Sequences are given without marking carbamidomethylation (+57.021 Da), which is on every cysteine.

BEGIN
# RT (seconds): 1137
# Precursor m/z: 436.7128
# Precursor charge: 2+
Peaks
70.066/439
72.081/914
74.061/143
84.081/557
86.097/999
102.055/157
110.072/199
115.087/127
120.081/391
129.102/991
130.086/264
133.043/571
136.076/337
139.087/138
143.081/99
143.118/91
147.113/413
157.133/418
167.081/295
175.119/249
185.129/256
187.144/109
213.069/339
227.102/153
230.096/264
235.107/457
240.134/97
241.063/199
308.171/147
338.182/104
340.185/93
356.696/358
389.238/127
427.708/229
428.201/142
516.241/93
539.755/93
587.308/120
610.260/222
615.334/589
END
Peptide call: CPPELEK
ID confidence: 95%
Alternatives: none
Molecular formula: C37H61N9O13S
Calculated mass: 871.4110 Da
Bond coverage: 4 of 6
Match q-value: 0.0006
From protein: IgGFc-binding protein (FCGBP, Q9Y6R7)
Order not shown by the fragments: P3-E4, L5-E6
Fragment matches: 70.066 [P immonium], 84.081 [K-NH3 immonium], 86.097 [L/I immonium], 102.055 [E immonium], 129.102 [y1-H2O+], 130.086 [y1-NH3+], 133.043 [a1+], 147.113 [y1+], 230.096 [a2+], 308.171 [y5++], 340.185 [PEL internal], 356.696 [y6++], 389.238 [y3+], 427.708 [parent-H2O++], 428.201 [parent-NH3++], 615.334 [y5+]

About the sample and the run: Digestion protease: trypsin.